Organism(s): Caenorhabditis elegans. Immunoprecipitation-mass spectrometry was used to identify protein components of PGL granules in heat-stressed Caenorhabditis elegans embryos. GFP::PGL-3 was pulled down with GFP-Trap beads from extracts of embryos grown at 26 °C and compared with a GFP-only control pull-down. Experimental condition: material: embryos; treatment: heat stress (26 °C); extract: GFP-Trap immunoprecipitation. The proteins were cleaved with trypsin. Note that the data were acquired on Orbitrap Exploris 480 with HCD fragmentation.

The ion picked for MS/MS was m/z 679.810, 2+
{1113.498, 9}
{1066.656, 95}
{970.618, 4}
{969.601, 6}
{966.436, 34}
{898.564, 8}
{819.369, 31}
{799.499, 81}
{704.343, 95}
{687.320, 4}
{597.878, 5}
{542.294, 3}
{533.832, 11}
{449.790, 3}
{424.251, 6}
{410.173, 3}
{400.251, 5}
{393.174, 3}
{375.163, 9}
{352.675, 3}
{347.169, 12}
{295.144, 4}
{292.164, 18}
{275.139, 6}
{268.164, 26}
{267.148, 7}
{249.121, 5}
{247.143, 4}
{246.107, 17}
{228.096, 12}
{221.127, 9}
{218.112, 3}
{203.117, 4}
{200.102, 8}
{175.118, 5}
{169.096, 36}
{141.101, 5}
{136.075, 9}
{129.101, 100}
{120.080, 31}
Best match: SGTFFDPNNGFR [90%]
Elemental formula: C61H83N17O19 | Calculated mass: 1357.6051 Da | Intensity explained: 35% | Cleavages seen: 5 of 11 | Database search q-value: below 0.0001 | Protein: PAN2-PAN3 deadenylation complex subunit PAN3 (panl-3, P34653) | Taxon: Caenorhabditis elegans | Measured neutral mass: 1357.605 Da | Stretches of unproven order: S1-T3, P7-F11
Assignments:
- 704.34: y6
- 966.44: y8
- 819.37: y7
- 120.08: imm. F
- 246.11: b3
- 228.10: b3-H2O
- 1113.50: y9
- 375.16: b4-H2O
- 175.12: y1
- 687.32: y6-NH3
- 352.68: y6++
- 218.11: a3
- 393.17: b4